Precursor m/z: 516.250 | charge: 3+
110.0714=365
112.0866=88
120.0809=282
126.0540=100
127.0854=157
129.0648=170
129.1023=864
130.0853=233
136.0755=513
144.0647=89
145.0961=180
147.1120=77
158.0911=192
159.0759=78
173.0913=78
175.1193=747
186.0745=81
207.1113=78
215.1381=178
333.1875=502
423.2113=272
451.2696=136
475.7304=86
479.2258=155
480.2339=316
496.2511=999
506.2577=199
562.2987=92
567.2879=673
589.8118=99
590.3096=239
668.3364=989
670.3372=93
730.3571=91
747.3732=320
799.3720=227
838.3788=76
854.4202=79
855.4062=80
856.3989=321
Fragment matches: 175.1193: y1, 333.1875: y3, 496.2511: y4, 567.2879: y5, 668.3364: y6, 799.3720: y7, 856.3989: y8, 562.2987: b5, 747.3732: b7, 158.0911: y1-NH3, 479.2258: y4-NH3, 730.3571: b7-NH3, 145.0961: TA-CO internal, 159.0759: AS internal, 173.0913: TA internal, 112.0866: R-NH3 immonium, 120.0809: F immonium, 136.0755: Y immonium
Likeliest peptide: KFASQQGMTAYGTR isolated at M+1
Match probability: 55%
Other candidates: KFASQQ[+0.9840]GMTAYGTR - 30%; another sequence or form - 15%
Protein: Calponin-1 (CNN1, P51911)
Taxon: Homo sapiens
Observed mass: 1545.728 Da (M+1 peak)

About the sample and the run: The sample derives from Homo sapiens. Experimental condition: material: saphenous vein tissue; clinical group: normal saphenous vein; extract: 4 M guanidine hydrochloride extract. The data were collected using HCD fragmentation.